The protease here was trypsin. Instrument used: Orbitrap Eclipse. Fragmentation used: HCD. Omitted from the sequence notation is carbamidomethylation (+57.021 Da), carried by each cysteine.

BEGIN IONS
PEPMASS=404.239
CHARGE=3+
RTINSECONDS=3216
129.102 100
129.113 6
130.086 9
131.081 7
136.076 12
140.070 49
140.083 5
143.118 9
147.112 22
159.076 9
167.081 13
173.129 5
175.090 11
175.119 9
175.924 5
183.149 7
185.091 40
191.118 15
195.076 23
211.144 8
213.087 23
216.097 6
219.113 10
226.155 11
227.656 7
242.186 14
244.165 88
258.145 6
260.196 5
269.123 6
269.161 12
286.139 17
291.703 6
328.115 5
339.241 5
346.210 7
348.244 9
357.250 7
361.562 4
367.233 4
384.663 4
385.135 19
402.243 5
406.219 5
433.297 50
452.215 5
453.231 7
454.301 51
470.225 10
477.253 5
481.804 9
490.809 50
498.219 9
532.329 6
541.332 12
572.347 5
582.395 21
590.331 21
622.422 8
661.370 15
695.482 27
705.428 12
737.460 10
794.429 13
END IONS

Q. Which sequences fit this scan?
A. ETDGLLKPLPK 99%

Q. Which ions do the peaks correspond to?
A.
ion	m/z
y1-H2O	129.102
y1-NH3	130.086
y1	147.112
internal-PL-CO	183.149
internal-PL	211.144
b2-H2O	213.087
y2-H2O	226.155
y4++	227.656
internal-LK	242.186
y2	244.165
internal-DGL	286.139
y5++	291.703
b3-H2O	328.115
y3-H2O	339.241
y6++	348.244
y3	357.250
b4-H2O	385.135
y8++	433.297
y4	454.301
y9-H2O++	481.804
y9++	490.809
b5-H2O	498.219
y10-H2O++	532.329
y10++	541.332
y5	582.395
y6	695.482

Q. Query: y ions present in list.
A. y1, y2, y3, y4, y5, y6, y8, y9 and y10.